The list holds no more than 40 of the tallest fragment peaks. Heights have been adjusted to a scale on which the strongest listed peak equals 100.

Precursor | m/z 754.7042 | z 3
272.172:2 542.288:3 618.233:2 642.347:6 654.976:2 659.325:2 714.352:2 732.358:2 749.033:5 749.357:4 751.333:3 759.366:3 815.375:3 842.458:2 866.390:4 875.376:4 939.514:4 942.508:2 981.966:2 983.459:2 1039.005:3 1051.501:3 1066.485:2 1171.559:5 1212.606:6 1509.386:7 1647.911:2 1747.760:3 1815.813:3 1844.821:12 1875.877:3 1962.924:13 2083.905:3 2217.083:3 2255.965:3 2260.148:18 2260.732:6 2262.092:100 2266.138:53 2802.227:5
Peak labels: 2262.092 [precursor] | 1962.924 [y17] | 642.347 [y5] | 1212.606 [y11] | 939.514 [y8] | 1875.877 [y16] | 542.288 [y10++] | 842.458 [y7] | 654.976 [y17+++] | 272.172 [a2] | 981.966 [y17++]
Leading candidate: WISKQEYDESGPSIVHRKC, fairly confident
Calculated monoisotopic mass: 2261.0899 Da | Share of listed intensity explained: 46% | Bond coverage: 7 of 18 | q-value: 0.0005 | Observed mass: 2261.091 Da | Residues whose order the peaks leave open: W1-I2, K4-D8, S10-G11, S13-I14, V15-C19

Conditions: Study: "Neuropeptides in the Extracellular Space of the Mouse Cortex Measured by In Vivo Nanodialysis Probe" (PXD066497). Sample organism: Mus musculus. Was there a digestion step? No, the peptides were measured without protease treatment. Spectrometer: timsTOF Pro.